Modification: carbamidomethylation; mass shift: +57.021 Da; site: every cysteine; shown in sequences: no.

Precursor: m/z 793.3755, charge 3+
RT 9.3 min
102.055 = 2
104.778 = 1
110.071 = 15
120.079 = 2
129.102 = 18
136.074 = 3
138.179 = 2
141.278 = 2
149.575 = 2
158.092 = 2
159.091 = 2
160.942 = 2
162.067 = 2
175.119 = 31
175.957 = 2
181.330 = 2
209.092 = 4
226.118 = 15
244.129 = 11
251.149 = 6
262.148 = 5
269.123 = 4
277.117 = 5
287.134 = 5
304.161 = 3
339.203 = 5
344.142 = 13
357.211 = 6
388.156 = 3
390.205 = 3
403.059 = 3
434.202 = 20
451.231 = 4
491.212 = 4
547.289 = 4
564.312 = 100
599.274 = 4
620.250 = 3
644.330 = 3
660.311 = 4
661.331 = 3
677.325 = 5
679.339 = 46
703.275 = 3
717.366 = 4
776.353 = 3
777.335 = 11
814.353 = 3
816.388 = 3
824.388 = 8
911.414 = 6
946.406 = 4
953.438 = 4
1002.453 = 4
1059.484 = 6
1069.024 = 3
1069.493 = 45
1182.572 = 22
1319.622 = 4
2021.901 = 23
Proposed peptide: DKISEEEDLHLGTSFSAETNR, 0.99
PTMs: none
Elemental formula: C99H156N28O40
Calculated monoisotopic mass: 2377.1034 Da
Precursor error: +0.5 ppm
Matched intensity: 44%
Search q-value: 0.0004
Observed mass: 2377.105 Da
Stretches of unproven order: D1-K2, S4-D8, G12-T13, S16-E18, T19-N20
Explained peaks: y1 175.119 | y3 390.205 | y6 677.325 | y7 824.388 | y8 911.414 | y10 1069.493 | y11 1182.572 | y12 1319.622 | y12++ 660.311 | y18 2021.901 | b2 244.129 | b3 357.211 | b8 946.406 | b9 1059.484 | y1-NH3 158.092 | y5-NH3++ 287.134 | y18-H2O++ 1002.453 | b2-H2O 226.118 | b3-H2O 339.203 | b7-NH3 814.353 | internal LH 251.149 | immonium E 102.055 | immonium H 110.071 | immonium F 120.079

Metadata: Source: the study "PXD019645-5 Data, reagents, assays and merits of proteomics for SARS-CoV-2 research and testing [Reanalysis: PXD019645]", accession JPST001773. The proteins had been digested by trypsin. Instrument: Orbitrap Fusion Lumos.